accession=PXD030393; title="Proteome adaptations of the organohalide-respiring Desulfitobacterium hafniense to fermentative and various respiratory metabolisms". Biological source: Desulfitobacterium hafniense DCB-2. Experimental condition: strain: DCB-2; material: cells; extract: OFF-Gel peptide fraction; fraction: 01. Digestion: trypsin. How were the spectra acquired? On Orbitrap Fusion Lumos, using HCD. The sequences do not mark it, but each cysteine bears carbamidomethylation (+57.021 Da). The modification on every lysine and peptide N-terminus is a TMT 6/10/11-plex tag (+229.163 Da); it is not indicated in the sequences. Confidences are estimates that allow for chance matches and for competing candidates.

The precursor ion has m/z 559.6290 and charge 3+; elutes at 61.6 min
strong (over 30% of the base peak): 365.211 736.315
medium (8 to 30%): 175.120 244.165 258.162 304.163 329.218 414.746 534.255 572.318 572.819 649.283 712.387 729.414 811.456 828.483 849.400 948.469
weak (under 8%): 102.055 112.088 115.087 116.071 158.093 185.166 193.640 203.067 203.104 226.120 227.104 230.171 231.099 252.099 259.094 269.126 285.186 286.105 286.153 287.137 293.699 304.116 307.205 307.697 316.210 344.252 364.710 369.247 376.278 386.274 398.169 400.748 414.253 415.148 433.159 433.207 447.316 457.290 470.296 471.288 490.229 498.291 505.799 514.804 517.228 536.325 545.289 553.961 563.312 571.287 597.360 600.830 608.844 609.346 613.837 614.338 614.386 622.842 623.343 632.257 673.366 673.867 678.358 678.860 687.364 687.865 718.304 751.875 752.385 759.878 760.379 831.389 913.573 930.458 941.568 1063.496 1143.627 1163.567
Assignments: y1+ (175.120) | y2+ (304.163) | y3+ (433.207) | y4+ (534.255) | y5+ (649.283) | y6+ (736.315) | y7+ (849.400) | y8+ (948.469) | y9+ (1063.496) | b1+ (386.274) | b1++ (193.640) | b2++ (258.162) | b3+ (614.386) | b3++ (307.697) | b4+ (729.414) | b4++ (365.211) | b5+ (828.483) | b5++ (414.746) | b6+ (941.568) | b6++ (471.288) | b7++ (514.804) | b8+ (1143.627) | b8++ (572.318) | b9++ (622.842) | b10++ (687.364) | y1-NH3+ (158.093) | y2-H2O+ (286.153) | y2-NH3+ (287.137) | y4-NH3+ (517.228) | y5-NH3+ (632.257) | y6-H2O+ (718.304) | y7-H2O+ (831.389) | y8-H2O+ (930.458) | b2-NH3+ (498.291) | b3-NH3+ (597.360) | b4-NH3+ (712.387) | b5-NH3+ (811.456) | b7-H2O++ (505.799) | b8-H2O++ (563.312) | b9-H2O++ (613.837) | b10-H2O++ (678.358) | a6+ (913.573) | int. SD (203.067) | int. TE-CO (203.104) | int. TE (231.099) | int. EE (259.094) | int. SDT-H2O (286.105) | int. SDT (304.116) | int. SDTE (433.159) | immonium E (102.055) | immonium R-NH3 (112.088) | tag ion (230.171) | b8++ M+1 (572.819) | b9-H2O++ M+1 (614.338) | b9++ M+1 (623.343) | b10-H2O++ M+1 (678.860)
Candidates:
1. REVDVISDTEER, 99%
Modifications: only the fixed ones
Chemical formula: C66[13C]4H118N19[15N]O27
Theoretical neutral mass: 1675.8580 Da
Precursor error: +4.3 ppm
Share of listed intensity explained: 81%
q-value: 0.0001
Source protein: DNA-directed RNA polymerase subunit beta' (rpoC, Q250N9)
Measured neutral mass: 1675.865 Da